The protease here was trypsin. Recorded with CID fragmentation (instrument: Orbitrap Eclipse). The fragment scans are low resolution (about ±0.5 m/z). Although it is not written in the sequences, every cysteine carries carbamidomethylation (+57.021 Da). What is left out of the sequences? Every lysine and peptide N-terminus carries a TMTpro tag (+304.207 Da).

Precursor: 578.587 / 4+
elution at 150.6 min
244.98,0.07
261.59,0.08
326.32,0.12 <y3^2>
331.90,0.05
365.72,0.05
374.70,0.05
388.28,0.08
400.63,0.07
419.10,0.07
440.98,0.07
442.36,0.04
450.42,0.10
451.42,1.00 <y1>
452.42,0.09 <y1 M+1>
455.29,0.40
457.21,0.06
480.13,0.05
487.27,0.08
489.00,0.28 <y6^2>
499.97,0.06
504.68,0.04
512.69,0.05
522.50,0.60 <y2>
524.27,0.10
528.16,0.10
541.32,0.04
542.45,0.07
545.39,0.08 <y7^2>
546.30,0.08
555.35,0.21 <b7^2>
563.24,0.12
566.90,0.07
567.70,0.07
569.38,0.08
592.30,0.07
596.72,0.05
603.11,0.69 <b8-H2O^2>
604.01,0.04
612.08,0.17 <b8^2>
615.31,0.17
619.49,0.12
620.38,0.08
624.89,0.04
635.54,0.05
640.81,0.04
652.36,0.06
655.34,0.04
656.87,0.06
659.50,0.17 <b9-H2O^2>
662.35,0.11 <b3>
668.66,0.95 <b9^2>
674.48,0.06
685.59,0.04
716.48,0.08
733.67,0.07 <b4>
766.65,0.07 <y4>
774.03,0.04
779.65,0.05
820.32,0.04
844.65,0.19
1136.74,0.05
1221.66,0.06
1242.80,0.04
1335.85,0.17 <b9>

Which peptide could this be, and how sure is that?
LIMAM(ox)QTLIPIDEAK (good, 95%)

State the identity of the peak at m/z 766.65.
The identity of the m/z 766.65 peak is y4: the last 4 residues (DEAK), charge 1+.

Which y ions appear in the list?
y1, y2, y3, y4, y6 and y7.